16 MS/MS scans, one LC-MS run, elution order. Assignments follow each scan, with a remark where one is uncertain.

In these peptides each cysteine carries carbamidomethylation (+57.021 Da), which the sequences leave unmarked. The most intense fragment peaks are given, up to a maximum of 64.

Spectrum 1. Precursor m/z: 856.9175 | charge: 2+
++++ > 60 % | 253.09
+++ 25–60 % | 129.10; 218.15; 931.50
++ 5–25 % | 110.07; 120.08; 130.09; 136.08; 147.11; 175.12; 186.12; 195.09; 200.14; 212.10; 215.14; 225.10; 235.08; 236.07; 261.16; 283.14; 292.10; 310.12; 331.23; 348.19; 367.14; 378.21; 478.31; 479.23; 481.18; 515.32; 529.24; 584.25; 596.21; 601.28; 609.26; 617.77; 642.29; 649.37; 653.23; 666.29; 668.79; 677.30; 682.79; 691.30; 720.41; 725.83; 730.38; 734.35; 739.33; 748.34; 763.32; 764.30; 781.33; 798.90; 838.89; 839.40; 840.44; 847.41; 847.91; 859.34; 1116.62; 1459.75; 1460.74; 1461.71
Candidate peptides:
1. DHGGNN[Deamidated]GKPNAGNFIAK via the M+1 peak - 0.90
Ions assigned: 110.07: Imm-H; 120.08: Imm-F; 129.10: y1-H2O; 130.09: y1-NH3; 147.11: y1; 186.12: int GK; 195.09: int HG; 200.14: y2-H2O; 212.10: int PN; 218.15: y2; 225.10: a2; 235.08: b2-H2O; 253.09: b2; 283.14: int PNA; 292.10: b3-H2O; 310.12: b3; 331.23: y3; 367.14: b4; 478.31: y4; 481.18: b5; 596.21: b6; 601.28: int PNAGNF; 609.26: b13-NH3++; 617.77: b13++; 649.37: y6; 653.23: b7; 682.79: b14-NH3++; 691.30: b14++; 720.41: y7; 730.38: y15++; 739.33: b15-NH3++; 763.32: b8-H2O; 764.30: b8-NH3; 781.33: b8; 798.90: y16++; 847.41: p-H2O++; 847.91: p-NH3++; 931.50: y9; 1116.62: y11; 1459.75: y15; 1460.74: y15 13C

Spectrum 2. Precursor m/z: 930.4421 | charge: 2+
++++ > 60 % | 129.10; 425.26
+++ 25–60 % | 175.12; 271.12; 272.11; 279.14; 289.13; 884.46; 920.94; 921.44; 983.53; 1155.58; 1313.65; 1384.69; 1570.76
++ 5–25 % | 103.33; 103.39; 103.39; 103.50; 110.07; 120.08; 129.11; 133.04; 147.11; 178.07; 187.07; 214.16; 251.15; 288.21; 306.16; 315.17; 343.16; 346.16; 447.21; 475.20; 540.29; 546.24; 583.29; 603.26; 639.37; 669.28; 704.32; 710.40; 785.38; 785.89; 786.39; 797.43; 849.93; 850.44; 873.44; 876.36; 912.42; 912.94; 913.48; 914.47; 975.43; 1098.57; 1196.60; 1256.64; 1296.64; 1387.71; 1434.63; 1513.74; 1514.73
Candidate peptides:
1. CKGEAGTGDVSSAVDHIR via the M+1 peak - 0.99
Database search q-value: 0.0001
Ions assigned: 110.07: Imm-H; 133.04: a1; 175.12: y1; 187.07: int GE; 251.15: int HI; 271.12: b2-H2O; 272.11: b2-NH3; 288.21: y2; 289.13: b2; 315.17: int KGE; 346.16: b3; 425.26: y3; 447.21: a4; 475.20: b4; 540.29: y4; 546.24: b5; 603.26: b6; 639.37: y5; 704.32: b7; 710.40: y6; 785.89: y16++; 786.39: y16++ 13C; 797.43: y7; 849.93: y17++; 850.44: y17++ 13C; 876.36: b9; 884.46: y8; 920.94: p-H2O++; 921.44: p-NH3++; 975.43: b10; 983.53: y9; 1098.57: y10; 1155.58: y11; 1256.64: y12; 1296.64: y13-NH3; 1313.65: y13; 1384.69: y14; 1434.63: b15; 1513.74: y15; 1514.73: y15 13C; 1570.76: y16

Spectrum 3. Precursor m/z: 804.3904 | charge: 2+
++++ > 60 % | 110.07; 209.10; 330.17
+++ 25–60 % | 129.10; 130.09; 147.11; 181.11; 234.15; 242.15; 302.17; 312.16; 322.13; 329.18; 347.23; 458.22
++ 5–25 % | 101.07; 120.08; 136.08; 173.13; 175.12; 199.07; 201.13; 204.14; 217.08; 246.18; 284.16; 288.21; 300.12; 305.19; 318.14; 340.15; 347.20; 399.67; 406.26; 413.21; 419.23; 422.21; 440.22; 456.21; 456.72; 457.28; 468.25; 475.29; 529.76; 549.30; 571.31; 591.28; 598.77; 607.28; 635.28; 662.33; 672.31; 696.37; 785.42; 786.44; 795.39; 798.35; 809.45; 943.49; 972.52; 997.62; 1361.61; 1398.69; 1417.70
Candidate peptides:
1. HAMTGHYLFSSEVK via the M+1 peak - 0.99
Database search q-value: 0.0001
Ions assigned: 110.07: Imm-H; 120.08: Imm-F; 129.10: y1-H2O; 130.09: y1-NH3; 136.08: Imm-Y; 147.11: y1; 181.11: a2; 209.10: b2; 246.18: y2; 312.16: a3; 322.13: b3-H2O; 340.15: b3; 399.67: b7++; 456.21: b8++; 529.76: b9++; 549.30: y5; 607.28: a6; 635.28: b6; 672.31: b12-H2O++; 696.37: y6; 795.39: p-NH3++; 798.35: b7; 809.45: y7; 972.52: y8; 1361.61: b12; 1398.69: y12

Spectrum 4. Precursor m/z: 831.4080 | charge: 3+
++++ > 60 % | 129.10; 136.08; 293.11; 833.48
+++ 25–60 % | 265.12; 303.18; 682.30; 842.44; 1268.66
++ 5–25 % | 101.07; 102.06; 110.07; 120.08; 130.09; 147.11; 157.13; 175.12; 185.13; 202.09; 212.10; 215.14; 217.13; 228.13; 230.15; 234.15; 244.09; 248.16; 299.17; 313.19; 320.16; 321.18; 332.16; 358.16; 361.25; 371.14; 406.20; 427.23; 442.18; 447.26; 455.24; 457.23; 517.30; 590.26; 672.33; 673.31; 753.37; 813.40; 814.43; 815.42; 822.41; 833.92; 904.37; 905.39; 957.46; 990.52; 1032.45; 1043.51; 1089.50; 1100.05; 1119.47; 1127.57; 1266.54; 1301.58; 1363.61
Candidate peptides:
1. YEINEETDTKPTIDPNNPVSSK via the M+1 peak - 0.90
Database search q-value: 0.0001
Ions assigned: 102.06: Imm-E; 129.10: y1-H2O; 130.09: y1-NH3; 136.08: Imm-Y; 147.11: y1; 234.15: y2; 265.12: a2; 293.11: b2; 321.18: y3; 406.20: b3; 517.30: y5; 842.44: y8; 957.46: y9; 1043.51: y19++; 1100.05: y20++; 1268.66: y12

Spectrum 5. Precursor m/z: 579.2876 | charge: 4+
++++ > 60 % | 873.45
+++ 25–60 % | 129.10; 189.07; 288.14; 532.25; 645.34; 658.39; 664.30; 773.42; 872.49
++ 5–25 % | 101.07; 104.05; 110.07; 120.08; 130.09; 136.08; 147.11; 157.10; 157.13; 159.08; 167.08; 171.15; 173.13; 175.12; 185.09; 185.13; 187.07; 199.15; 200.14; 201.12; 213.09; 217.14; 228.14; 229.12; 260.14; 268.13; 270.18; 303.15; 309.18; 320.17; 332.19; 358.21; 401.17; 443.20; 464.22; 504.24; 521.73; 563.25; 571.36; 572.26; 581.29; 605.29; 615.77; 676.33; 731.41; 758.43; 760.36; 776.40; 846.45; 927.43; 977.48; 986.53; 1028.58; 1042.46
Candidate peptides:
1. YRPDIIDLPSTN[Deamidated]GGHATGDGQK via the M+1 peak - 0.90
Ions assigned: 101.07: Imm-Q; 110.07: Imm-H; 129.10: y1-H2O; 130.09: y1-NH3; 136.08: Imm-Y; 147.11: y1; 157.10: int PS-CO; 159.08: int TG; 167.08: int PS-H2O; 185.09: int PS; 201.12: int DI-CO; 213.09: int PD; 229.12: int DI; 303.15: y6++; 320.17: b2; 332.19: y3; 401.17: int PSTN[Deamidated]; 443.20: y14+++; 464.22: y10++; 504.24: y5; 521.73: y11++; 532.25: b4; 563.25: y12-H2O++; 572.26: y12++; 605.29: y6; 615.77: y13++; 645.34: b5; 664.30: y14++; 676.33: y7; 758.43: b6; 873.45: b7; 927.43: y10; 986.53: b8; 1042.46: y11

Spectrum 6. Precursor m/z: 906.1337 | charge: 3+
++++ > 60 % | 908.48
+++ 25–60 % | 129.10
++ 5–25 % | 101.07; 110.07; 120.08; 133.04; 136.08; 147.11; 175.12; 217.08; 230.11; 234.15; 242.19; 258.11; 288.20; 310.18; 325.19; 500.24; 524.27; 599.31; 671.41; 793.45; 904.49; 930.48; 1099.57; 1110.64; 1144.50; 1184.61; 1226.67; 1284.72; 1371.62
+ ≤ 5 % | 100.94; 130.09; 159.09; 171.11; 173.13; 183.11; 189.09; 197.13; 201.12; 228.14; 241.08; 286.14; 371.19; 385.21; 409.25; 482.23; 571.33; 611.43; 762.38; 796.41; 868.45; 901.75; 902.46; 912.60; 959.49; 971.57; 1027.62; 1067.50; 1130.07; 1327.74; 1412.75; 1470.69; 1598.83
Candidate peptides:
1. SELKEDVN[Deamidated]GDQLCSLDLKPVQLSK - 0.80
2. SELKEDVNGDQ[Deamidated]LCSLDLKPVQLSK - 0.05
Ions assigned (first sequence): 101.07: Imm-Q; 129.10: y1-H2O; 130.09: y1-NH3; 133.04: Imm-C(cam); 147.11: y1; 189.09: a2; 217.08: b2; 234.15: y2; 671.41: y6; 796.41: y21+++; 912.60: y8; 1027.62: y9; 1130.07: y20++

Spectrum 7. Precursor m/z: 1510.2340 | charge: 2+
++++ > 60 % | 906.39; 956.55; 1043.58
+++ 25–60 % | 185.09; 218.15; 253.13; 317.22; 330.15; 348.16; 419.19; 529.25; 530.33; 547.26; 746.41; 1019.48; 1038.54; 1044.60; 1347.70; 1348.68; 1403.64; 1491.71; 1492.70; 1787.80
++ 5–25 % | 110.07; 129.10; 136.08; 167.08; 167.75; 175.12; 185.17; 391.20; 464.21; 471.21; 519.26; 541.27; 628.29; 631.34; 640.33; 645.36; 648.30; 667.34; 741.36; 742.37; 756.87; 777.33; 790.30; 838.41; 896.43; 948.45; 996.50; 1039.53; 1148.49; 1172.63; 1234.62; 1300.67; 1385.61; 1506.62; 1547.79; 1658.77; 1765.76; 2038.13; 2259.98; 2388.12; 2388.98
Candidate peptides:
1. LVPSYAGATEEIENEDQESPLTDNVVAK via the M+1 peak - 0.90
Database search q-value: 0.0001
Ions assigned: 129.10: y1-H2O; 136.08: Imm-Y; 185.17: a2; 218.15: y2; 317.22: y3; 330.15: int PSY-H2O; 348.16: int PSY; 419.19: int PSYA; 530.33: y5; 541.27: int PLTDN; 547.26: int PSYAGA; 631.34: b6; 640.33: int PLTDNV; 645.36: y6; 746.41: y7; 956.55: y9; 1043.58: y10; 1172.63: y11; 1300.67: y12; 1403.64: y26++; 1658.77: y15; 1787.80: y16; 2388.12: y22

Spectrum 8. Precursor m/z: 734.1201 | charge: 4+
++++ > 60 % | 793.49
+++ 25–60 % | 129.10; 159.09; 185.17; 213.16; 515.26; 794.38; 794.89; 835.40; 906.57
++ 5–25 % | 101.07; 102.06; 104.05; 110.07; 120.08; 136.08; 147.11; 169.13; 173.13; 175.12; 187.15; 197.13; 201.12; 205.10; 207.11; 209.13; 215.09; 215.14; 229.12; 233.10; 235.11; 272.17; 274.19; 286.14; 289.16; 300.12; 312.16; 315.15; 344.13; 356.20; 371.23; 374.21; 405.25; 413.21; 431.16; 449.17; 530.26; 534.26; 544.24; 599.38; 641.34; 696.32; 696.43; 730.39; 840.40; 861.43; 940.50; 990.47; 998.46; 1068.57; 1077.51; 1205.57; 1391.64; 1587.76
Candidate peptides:
1. VITGIGN[Deamidated]GMNTATIPVWQSEMSKPENR via the M+2 peak - 0.75
2. VITGIGNGMN[Deamidated]TATIPVWQSEMSKPENR via the M+2 peak - 0.10
Ions assigned (first sequence): 101.07: Imm-Q; 102.06: Imm-E; 104.05: Imm-M; 159.09: Imm-W; 175.12: y1; 185.17: a2; 213.16: b2; 286.14: int IGN[Deamidated]; 289.16: y2; 371.23: b4; 515.26: y4; 696.32: y11++; 730.39: y6; 794.38: y13++; 794.89: y13++ 13C; 861.43: y7; 990.47: y8; 1077.51: y9; 1205.57: y10; 1391.64: y11; 1587.76: y13

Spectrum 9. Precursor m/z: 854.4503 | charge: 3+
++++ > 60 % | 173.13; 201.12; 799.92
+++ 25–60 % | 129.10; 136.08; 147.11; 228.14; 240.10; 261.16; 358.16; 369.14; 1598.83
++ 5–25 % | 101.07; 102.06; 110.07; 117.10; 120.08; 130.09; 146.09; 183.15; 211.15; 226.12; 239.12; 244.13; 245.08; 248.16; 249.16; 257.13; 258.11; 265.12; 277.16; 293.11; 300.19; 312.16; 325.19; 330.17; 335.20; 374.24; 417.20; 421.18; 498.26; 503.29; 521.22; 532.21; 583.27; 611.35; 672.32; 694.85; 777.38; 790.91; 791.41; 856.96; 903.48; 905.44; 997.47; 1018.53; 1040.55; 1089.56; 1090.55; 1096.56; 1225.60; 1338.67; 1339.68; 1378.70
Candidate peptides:
1. SLVQQEYIPLNSFHTAEVELNK via the M+2 peak - 0.90
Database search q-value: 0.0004
Ions assigned: 101.07: Imm-Q; 102.06: Imm-E; 110.07: Imm-H; 120.08: Imm-F; 129.10: y1-H2O; 130.09: y1-NH3; 136.08: Imm-Y; 147.11: y1; 173.13: a2; 183.15: int IP-CO; 201.12: b2; 211.15: int IP; 228.14: int VQ; 239.12: int HT; 240.10: int QE-H2O; 244.13: y2-NH3; 249.16: int YI-CO; 257.13: int QQ; 258.11: int QE; 261.16: y2; 265.12: int EY-CO; 277.16: int YI; 293.11: int EY; 300.19: b3; 325.19: int PLN; 358.16: int EVE; 374.24: y3; 421.18: int QEY; 503.29: y4; 694.85: y12++; 790.91: y14-H2O++; 791.41: y14-NH3++; 799.92: y14++; 903.48: y8; 1040.55: y9; 1598.83: y14

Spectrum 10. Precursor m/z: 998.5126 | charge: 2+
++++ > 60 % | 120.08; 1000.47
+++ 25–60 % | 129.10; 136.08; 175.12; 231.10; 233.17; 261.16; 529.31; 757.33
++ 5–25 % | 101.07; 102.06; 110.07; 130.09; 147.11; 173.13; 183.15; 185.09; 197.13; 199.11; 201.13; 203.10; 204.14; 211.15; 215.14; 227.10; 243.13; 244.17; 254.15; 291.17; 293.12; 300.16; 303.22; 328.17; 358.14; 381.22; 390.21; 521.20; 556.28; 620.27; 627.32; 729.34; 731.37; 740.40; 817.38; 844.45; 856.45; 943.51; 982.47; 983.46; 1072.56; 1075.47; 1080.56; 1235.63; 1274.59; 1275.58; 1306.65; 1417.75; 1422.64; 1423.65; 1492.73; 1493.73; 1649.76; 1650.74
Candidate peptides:
1. FLEIGEAYEVLSDPEKR via the M+1 peak - 0.99
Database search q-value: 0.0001
Ions assigned: 102.06: Imm-E; 120.08: Imm-F; 136.08: Imm-Y; 175.12: y1; 233.17: a2; 261.16: b2; 300.16: int EIG; 303.22: y2; 390.21: b3; 529.31: y4; 627.32: y5-NH3; 731.37: y6; 844.45: y7; 943.51: y8; 1072.56: y9; 1235.63: y10; 1306.65: y11; 1492.73: y13; 1493.73: y13 13C

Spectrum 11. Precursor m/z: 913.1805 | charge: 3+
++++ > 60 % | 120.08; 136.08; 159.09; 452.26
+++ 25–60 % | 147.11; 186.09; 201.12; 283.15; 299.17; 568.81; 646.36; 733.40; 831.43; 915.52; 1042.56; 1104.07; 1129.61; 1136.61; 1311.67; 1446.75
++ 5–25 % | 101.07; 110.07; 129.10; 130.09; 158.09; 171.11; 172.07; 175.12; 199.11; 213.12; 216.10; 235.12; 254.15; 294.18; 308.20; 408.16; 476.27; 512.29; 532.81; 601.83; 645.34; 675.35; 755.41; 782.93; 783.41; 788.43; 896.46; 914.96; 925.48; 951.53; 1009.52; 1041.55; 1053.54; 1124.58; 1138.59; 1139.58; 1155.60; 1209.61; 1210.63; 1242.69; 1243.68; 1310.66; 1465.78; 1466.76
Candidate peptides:
1. NAIVDKNPVISSAALISSYNLLPHAK via the M+2 peak - 0.90
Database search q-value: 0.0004
Ions assigned: 110.07: Imm-H; 129.10: y1-H2O; 130.09: y1-NH3; 136.08: Imm-Y; 147.11: y1; 158.09: a2; 186.09: b2; 201.12: y2-NH3; 299.17: b3; 452.26: y4; 476.27: b9++; 532.81: b10++; 646.36: b13-H2O++; 755.41: b7; 951.53: b9; 1129.61: y10; 1242.69: y11

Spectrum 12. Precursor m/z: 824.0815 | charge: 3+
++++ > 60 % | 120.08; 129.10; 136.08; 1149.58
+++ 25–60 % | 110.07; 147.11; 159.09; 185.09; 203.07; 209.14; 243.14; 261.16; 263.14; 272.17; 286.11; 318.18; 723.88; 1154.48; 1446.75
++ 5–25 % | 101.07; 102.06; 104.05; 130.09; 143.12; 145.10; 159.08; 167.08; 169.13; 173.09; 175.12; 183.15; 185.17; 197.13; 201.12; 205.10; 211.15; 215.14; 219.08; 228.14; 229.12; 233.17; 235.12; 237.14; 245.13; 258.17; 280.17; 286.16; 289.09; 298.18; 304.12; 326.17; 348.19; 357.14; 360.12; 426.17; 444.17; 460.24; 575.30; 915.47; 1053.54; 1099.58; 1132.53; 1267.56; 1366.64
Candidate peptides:
1. SDTASMLFGLPSLPHYQYLSNK via the M+1 peak - 0.90
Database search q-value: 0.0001
Ions assigned: 101.07: Imm-Q; 104.05: Imm-M; 110.07: Imm-H; 120.08: Imm-F; 129.10: y1-H2O; 130.09: y1-NH3; 136.08: Imm-Y; 145.10: int TA-CO; 147.11: y1; 159.08: int AS; 167.08: int PS-H2O; 173.09: int TA; 183.15: int LP-CO; 185.09: int PS; 201.12: int SL; 203.07: b2; 205.10: int FG; 211.15: int LP; 219.08: int SM; 235.12: int PH; 245.13: int ML; 261.16: y2; 280.17: int LPS-H2O; 286.11: b3-H2O; 298.18: int LPS; 304.12: b3; 318.18: int LFG; 348.19: y3; 357.14: b4-H2O; 444.17: b5-H2O; 575.30: y9++; 723.88: y12++; 915.47: y7; 1132.53: y9-NH3; 1149.58: y9; 1446.75: y12

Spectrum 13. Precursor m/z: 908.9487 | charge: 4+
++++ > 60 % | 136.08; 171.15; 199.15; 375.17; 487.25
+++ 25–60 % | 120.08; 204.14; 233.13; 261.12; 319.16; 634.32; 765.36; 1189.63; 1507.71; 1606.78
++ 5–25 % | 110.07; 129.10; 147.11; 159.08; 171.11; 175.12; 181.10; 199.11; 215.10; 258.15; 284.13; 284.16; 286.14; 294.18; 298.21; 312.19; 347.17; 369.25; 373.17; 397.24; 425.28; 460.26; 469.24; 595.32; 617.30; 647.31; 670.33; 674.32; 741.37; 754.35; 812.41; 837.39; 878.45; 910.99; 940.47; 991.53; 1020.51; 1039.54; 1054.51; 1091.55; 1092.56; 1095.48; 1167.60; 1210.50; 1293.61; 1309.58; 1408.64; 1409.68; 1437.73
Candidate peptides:
1. VVVADIDHTNNDVDVPYNIEGYPTLLMFPAN[Deamidated]GK via the M+1 peak - 0.90
Ions assigned: 110.07: Imm-H; 120.08: Imm-F; 129.10: y1-H2O; 136.08: Imm-Y; 147.11: y1; 171.11: int VA; 171.15: a2; 181.10: int PT-H2O; 199.11: int PT; 199.15: b2; 204.14: y2; 215.10: int DV; 233.13: int PY-CO; 261.12: int PY; 286.14: int VAD; 294.18: int PTL-H2O; 298.21: b3; 312.19: int PTL; 319.16: y3; 369.25: b4; 373.17: y4-NH3; 375.17: int PYN; 487.25: y5; 595.32: y11++; 617.30: y6-NH3; 634.32: y6; 647.31: b12++; 674.32: int PYNIEG; 754.35: b14++; 765.36: y7; 878.45: y8; 991.53: y9; 1189.63: y11; 1293.61: b12; 1507.71: b14; 1606.78: b15

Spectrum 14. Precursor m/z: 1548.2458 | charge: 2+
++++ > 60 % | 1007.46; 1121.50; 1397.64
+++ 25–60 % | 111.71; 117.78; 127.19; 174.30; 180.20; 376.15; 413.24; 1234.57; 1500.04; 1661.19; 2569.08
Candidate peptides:
1. GIIELPYDYYDEIIYINPNNESQYR via the M+1 peak - 0.60
Ions assigned: 376.15: int PYD; 413.24: b4; 1007.46: y8; 1121.50: y9; 1234.57: y10; 1397.64: y11

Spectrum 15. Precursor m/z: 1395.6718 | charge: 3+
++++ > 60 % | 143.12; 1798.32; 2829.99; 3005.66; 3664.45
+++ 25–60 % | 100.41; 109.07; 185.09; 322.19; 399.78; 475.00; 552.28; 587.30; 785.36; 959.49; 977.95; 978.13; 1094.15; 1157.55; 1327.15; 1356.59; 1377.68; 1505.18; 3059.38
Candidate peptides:
1. GITTGGTPNFLDAILNVADDQDDSQGLHN[Deamidated]QDSWVHQFR via the M+2 peak - 0.35
2. GITTGGTPNFLDAILNVADDQDDSQ[Deamidated]GLHNQDSWVHQFR via the M+2 peak - 0.10
3. GITTGGTPNFLDAILNVADDQDDSQGLHNQ[Deamidated]DSWVHQFR via the M+2 peak - 0.05
Ions assigned (first sequence): 143.12: a2; 322.19: y2; 587.30: y4; 959.49: y7; 977.95: y16++; 1157.55: b12-NH3; 1356.59: y23++; 1505.18: y26++; 1798.32: y31++

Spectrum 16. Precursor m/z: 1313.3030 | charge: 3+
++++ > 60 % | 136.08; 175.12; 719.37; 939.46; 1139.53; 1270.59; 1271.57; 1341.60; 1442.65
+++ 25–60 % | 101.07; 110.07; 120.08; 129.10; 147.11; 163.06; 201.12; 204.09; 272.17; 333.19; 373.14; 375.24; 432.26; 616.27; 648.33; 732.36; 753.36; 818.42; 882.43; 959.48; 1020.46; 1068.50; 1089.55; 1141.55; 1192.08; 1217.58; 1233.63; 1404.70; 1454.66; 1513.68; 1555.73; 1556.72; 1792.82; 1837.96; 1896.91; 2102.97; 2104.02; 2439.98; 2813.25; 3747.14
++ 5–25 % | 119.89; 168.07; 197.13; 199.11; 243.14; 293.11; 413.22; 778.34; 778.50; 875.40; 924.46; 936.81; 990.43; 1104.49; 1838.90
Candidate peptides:
1. YELENEEITSDVAQFSLANNLLTAMAEGYASEVSAR via the M+2 peak - 0.85
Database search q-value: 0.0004
Ions assigned: 101.07: Imm-Q; 120.08: Imm-F; 136.08: Imm-Y; 175.12: y1; 201.12: int SL; 243.14: int EL; 293.11: b2; 333.19: y3; 413.22: int LANN; 432.26: y4; 648.33: y6; 719.37: y7; 882.43: y8; 939.46: y9; 1020.46: b8; 1068.50: y10; 1104.49: b9-NH3; 1139.53: y11; 1270.59: y12; 1341.60: y13; 1442.65: y14; 1555.73: y15; 1556.72: y15 13C; 1896.91: y18

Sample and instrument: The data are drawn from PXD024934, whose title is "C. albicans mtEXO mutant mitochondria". Organism(s): Candida albicans. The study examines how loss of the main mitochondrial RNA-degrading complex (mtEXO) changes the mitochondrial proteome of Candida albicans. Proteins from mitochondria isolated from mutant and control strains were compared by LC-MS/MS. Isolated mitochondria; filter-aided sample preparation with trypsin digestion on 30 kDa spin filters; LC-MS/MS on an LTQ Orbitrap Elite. Experimental condition: material: isolated mitochondria; extract: FASP trypsin digest. Proteins were subjected to digestion with trypsin. Which instrument and fragmentation? LTQ Orbitrap Elite and HCD.